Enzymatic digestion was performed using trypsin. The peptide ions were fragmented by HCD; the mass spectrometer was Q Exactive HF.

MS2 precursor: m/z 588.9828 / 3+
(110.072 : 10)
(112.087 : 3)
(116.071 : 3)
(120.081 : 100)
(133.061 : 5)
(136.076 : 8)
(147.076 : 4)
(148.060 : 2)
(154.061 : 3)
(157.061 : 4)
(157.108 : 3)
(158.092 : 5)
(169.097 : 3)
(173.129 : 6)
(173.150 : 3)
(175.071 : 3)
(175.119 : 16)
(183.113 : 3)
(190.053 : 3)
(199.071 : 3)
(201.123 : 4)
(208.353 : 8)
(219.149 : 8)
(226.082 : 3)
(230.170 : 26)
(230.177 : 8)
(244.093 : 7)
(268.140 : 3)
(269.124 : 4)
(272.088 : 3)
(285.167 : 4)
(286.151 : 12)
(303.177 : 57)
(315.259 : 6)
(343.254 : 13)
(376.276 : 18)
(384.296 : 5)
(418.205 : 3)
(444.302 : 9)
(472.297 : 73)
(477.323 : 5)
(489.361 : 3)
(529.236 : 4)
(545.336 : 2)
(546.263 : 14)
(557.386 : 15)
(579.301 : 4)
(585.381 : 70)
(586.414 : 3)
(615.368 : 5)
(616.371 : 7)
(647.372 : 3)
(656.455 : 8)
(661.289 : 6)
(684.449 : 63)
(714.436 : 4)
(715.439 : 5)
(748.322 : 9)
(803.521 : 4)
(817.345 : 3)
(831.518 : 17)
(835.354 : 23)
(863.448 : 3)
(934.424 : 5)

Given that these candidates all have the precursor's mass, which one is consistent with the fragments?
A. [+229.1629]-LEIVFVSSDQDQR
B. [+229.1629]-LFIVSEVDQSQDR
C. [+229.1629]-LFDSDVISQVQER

[+229.1629]-LEIVFVSSDQDQR, candidate A.

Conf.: confident, 99%
Annotated peaks:
120.081 → imm(F)
472.297 → b2
585.381 → b3
684.449 → b4
303.177 → y2
230.170 → intact tag
835.354 → y7
831.518 → b5
175.119 → y1
557.386 → a3
546.263 → y4
343.254 → b1
286.151 → y2-NH3
444.302 → a2
748.322 → y6
656.455 → a4
244.093 → internal-DQ
315.259 → a1
661.289 → y5
934.424 → y8
158.092 → y1-NH3
803.521 → a5
157.061 → internal-SS-H2O
285.167 → y2-H2O
529.236 → y4-NH3
147.076 → internal-SS-CO
112.087 → imm(R-NH3)
817.345 → y7-H2O
175.071 → internal-SS
418.205 → y3
157.108 → y1-H2O